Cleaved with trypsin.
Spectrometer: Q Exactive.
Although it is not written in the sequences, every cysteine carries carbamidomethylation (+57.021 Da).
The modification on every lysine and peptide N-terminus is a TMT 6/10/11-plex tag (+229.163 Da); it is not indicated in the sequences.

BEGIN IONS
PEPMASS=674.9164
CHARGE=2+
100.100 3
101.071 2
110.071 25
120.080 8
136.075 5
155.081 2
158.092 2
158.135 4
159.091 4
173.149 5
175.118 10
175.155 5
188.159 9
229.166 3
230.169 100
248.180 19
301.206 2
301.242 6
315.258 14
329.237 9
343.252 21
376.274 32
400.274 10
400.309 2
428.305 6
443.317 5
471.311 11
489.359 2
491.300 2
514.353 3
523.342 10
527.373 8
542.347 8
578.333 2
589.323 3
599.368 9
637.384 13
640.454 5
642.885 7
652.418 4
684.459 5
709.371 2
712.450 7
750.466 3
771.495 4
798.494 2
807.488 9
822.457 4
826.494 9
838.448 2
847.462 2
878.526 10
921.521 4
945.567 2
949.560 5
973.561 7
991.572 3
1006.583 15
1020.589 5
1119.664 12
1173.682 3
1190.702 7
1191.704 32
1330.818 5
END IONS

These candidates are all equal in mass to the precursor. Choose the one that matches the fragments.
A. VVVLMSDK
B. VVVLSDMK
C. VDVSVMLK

Candidate A, VVVLMSDK.

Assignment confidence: 99%
Fragment ions: intact tag at 230.17, a1+ at 301.24, b1+ at 329.24, y1+ at 376.27, a2+ at 400.31, b2+ at 428.31, y2+ at 491.30, b3+ at 527.37, y3+ at 578.33, b4+ at 640.45, y4+ at 709.37, b5+ at 771.50, y5+ at 822.46, y6+ at 921.52, b7+ at 973.56, y7+ at 1020.59